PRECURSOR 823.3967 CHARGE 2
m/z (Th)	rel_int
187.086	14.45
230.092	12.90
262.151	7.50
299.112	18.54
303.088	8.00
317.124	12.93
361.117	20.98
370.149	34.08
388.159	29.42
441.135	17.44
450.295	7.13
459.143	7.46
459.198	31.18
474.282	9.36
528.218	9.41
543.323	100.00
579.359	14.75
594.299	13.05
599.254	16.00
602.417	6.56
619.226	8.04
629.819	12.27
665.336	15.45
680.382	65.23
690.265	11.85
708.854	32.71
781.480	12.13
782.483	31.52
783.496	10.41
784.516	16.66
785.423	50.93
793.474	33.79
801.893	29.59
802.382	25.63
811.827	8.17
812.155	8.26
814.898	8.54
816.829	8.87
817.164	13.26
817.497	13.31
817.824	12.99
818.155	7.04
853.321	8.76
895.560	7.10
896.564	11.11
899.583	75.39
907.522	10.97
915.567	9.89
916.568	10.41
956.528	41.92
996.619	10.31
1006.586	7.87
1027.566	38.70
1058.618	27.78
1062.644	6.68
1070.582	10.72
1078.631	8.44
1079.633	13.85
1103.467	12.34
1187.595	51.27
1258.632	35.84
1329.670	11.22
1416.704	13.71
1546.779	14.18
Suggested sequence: [Carbamyl]-WSAAC[Carbamidomethyl]AYLHPALSR
Conf.: firm, 99%
Calculated mass: 1644.7831 Da | Backbone bonds with an ion: 10 of 13 | Protein match: Choline dehydrogenase, mitochondrial (CHDH, Q8NE62) | Protein positions: 238-251 | Taxon: Homo sapiens | Neutral mass: 1644.779 Da | Residues whose order the peaks leave open: P10-L12, S13-R14
Marked peaks: 230.09 is b1 | 262.15 is y2 | 299.11 is b2-18 | 317.12 is b2 | 370.15 is b3-18 | 388.16 is b3 | 459.20 is b4 | 543.32 is y5 | 594.30 is y10^2 | 619.23 is b5 | 629.82 is y11^2 | 665.34 is y12^2 | 680.38 is y6 | 690.27 is b6 | 708.85 is y13^2 | 793.47 is y7 | 853.32 is b7 | 956.53 is y8 | 1027.57 is y9 | 1103.47 is b9 | 1187.60 is y10 | 1258.63 is y11 | 1329.67 is y12 | 1416.70 is y13

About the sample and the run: The sample originates from Homo sapiens. Protein digestion was performed with trypsin. Fragment ions were generated by HCD.